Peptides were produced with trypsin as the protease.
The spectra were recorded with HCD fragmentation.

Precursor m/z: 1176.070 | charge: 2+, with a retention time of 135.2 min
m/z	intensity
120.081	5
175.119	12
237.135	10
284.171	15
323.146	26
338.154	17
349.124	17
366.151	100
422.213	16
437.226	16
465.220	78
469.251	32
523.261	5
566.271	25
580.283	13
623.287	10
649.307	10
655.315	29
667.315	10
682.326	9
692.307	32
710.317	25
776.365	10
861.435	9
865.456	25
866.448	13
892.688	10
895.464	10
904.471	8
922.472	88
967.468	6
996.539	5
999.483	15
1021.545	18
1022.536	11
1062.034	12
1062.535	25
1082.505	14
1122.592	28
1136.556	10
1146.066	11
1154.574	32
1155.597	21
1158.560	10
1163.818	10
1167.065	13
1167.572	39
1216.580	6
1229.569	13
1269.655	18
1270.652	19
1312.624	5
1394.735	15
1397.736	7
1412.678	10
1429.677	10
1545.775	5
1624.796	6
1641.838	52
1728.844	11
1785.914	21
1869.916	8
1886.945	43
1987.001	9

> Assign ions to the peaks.
b3+: 366.151
y10+: 922.472
b4+: 465.220
y16+: 1641.838
y19+: 1886.945
prec-NH3++: 1167.572
b7-H2O+: 692.307
y5+: 469.251
y7+: 655.315
y12+: 1122.592
GGAH internal: 323.146
b5+: 566.271
b7+: 710.317
y21++ isotope: 1062.535
y9+: 865.456
y18+: 1785.914
y13+ isotope: 1270.652
y11+: 1021.545
y13+: 1269.655
a3+: 338.154
b3-NH3+: 349.124
a4+: 437.226
y2+: 284.171
b10+: 1082.505
b11+: 1229.569
prec-H2O++: 1167.065
y6-H2O+: 580.283
y21++: 1062.034
y17+: 1728.844
b6+: 623.287
b13+: 1429.677
HV internal: 237.135
b13-NH3+: 1412.678
a7+: 682.326
y10-H2O+: 904.471
y19-NH3+: 1869.916
y14+: 1397.736
y16-NH3+: 1624.796
b12-H2O+: 1312.624
F immonium: 120.081

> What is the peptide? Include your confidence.
[Carbamyl]-GQHVTGSPFQFTVGPLGEGGAHK - very likely

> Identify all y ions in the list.
y2, y5, y7, y9, y10, y11, y12, y13, y14, y16, y17, y18, y19 and y21.